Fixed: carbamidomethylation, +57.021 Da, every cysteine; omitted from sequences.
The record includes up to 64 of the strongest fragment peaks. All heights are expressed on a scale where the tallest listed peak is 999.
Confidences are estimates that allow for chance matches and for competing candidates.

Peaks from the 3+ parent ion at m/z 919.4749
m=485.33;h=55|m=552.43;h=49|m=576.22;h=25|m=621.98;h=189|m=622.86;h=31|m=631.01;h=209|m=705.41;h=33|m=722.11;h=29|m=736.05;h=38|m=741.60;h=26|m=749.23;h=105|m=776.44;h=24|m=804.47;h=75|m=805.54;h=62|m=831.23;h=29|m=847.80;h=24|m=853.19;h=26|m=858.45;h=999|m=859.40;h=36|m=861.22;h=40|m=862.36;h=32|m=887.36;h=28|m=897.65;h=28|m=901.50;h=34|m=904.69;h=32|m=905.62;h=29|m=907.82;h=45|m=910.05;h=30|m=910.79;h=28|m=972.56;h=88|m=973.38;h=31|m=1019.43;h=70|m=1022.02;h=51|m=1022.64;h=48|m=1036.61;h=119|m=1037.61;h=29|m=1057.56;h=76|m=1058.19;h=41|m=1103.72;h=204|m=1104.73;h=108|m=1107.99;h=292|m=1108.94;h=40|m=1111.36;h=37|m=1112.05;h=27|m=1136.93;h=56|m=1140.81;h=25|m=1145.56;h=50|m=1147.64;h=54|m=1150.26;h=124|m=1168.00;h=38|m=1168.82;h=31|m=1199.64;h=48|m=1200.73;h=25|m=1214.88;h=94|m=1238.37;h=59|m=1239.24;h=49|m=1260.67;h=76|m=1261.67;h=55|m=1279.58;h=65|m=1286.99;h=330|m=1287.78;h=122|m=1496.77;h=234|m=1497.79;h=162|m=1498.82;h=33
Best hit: NRVDGYVTNKLPLSYN(deam)GTIIDQFK (confidence 0.70) / NRVDGYVTNKLPLSYNGTIIDQ(deam)FK (confidence 0.05) / something else (confidence 0.25)
Precursor neutral mass: 2755.403 Da
Fragment matches under the best match: {"y9": 1036.61, "y10": 1199.64, "y11": 1286.99, "y13": 1496.77, "y13^2+": 749.23, "y19^2+": 1107.99, "y20^2+": 1136.93, "b4": 485.33, "b6": 705.41, "b7": 804.47, "b10": 1147.64, "b11": 1260.67, "b11^2+": 631.01, "b13^2+": 736.05, "b11-H2O^2+": 621.98, "y9 isotope": 1037.61, "y10 isotope": 1200.73, "b11 isotope": 1261.67, "y13 isotope": 1497.79}

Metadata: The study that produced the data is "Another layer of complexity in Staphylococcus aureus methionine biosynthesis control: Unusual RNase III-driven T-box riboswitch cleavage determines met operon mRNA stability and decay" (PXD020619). The sample under study is from Staphylococcus aureus subsp. aureus str. Newman. Protease used: trypsin. The method of fragmentation was CID. Fragment m/z values are accurate only to about 0.5.